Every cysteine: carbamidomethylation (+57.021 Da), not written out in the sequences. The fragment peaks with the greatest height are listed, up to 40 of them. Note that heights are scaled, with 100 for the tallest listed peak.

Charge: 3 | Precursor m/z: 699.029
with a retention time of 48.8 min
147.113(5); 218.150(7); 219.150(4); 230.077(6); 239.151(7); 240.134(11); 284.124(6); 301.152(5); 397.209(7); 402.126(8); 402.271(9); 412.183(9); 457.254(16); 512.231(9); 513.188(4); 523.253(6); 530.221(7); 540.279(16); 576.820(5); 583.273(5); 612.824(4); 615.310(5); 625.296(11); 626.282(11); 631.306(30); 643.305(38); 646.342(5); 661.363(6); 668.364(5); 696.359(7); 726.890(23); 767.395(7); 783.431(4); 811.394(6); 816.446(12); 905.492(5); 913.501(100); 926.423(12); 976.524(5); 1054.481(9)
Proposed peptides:
  DNGDKIPADQKPGIEDALAK (prob. 0.99)
Formula: C89H147N25O33
Theoretical neutral mass: 2094.0593 Da
Share of listed intensity explained: 76%
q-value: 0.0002
Precursor neutral mass: 2094.065 Da
Interpreted peaks: 147.113 -> y_1+ +K | 218.150 -> y_2+ +A | 402.271 -> y_4+ +AL | 646.342 -> y_6+ +ED | 816.446 -> y_8+ +GI | 913.501 -> y_9+ +P | 457.254 -> y_9++ | 726.890 -> y_14++ | 783.431 -> y_15++ +I | 230.077 -> b_2+ +DN | 402.126 -> b_4+ +GD | 530.221 -> b_5+ +K | 643.305 -> b_6+ +I | 811.394 -> b_8+ +PA | 926.423 -> b_9+ +D | 1054.481 -> b_10+ +Q | 576.820 -> y_11-NH3++ | 625.296 -> b_6-H2O+ | 626.282 -> b_6-NH3+ | 583.273 -> b_11-NH3++ | 615.310 -> a_6+ | 284.124 -> internal-PAD | 301.152 -> internal-GDK | 397.209 -> internal-IPAD | 412.183 -> internal-PADQ | 540.279 -> internal-PADQK

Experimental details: Species: Segatella baroniae B14. Recorded for this sample: strain: B14; material: cells; medium: M2-B. Peptides were produced with trypsin as the protease. Data were collected with HCD fragmentation on Q Exactive HF.